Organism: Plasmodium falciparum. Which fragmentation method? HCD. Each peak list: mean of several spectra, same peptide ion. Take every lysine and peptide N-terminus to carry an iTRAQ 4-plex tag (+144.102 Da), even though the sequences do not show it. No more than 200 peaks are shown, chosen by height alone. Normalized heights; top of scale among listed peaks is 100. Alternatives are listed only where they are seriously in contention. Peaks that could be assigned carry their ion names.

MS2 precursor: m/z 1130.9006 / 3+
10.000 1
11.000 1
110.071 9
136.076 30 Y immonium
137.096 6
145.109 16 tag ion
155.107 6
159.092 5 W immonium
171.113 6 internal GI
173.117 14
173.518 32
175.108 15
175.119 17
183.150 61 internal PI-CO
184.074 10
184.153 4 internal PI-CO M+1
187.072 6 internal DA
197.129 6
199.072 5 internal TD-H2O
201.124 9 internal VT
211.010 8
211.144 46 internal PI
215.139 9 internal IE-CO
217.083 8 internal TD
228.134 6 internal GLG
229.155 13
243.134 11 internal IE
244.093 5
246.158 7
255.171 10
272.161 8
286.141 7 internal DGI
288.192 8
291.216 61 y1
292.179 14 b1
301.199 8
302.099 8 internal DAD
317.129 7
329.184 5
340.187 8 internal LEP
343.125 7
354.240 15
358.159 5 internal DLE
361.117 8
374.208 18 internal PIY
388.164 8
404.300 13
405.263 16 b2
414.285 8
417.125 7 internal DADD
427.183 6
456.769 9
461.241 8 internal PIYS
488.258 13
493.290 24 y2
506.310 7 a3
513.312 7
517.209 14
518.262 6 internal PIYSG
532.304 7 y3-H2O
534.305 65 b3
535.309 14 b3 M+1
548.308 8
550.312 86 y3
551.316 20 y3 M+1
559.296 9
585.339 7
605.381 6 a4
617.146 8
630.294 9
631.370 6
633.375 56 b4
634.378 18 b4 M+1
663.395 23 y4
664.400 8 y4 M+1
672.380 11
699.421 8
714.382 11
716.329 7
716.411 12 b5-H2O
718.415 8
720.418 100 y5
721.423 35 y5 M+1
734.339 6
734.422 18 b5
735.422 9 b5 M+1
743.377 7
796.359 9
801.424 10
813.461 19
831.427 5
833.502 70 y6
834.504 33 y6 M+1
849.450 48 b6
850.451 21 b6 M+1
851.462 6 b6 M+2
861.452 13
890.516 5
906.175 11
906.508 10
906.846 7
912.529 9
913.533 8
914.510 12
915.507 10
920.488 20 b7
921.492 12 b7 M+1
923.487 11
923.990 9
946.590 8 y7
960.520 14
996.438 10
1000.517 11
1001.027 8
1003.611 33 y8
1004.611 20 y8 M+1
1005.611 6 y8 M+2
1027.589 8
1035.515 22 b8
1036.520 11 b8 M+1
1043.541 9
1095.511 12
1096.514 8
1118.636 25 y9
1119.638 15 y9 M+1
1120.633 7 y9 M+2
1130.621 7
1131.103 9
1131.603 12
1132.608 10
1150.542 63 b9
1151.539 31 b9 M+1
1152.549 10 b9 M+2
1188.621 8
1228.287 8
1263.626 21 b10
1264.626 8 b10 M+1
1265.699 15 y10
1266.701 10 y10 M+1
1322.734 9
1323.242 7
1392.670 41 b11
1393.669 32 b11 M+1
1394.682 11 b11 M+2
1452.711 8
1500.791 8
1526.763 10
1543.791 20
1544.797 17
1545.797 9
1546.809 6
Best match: FIEVTDADDLEPIYSGSEFDGILGLGW(+15.99)K [almost certain, 99%]
PTMs: oxidation on W27 | Share of listed intensity explained: 65% | Backbone bonds with an ion: 21 of 27 | Protein match: Plasmepsin IV (PMIV, Q8IM16) | Location: 223-250 | Residues whose order the peaks leave open: P12-E18